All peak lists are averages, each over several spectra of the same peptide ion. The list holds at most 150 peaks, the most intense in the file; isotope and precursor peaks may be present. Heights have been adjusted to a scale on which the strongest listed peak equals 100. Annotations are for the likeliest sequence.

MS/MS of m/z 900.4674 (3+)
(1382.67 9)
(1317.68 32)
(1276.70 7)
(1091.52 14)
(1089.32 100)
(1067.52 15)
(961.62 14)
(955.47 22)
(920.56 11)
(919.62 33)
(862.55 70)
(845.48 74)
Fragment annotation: {"919.62": "y11²⁺", "862.55": "b6", "961.62": "b7 +V", "1089.32": "b15²⁺"}
Rank 1: (tmt)-SSVLMDVK(tmt)PWDDETDM(ox)K(tmt)
Conf.: 55%

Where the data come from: Material from Zea mays was analysed. Fragment ions were generated by CID. Fragment masses are of low resolution, good to about 0.5 m/z.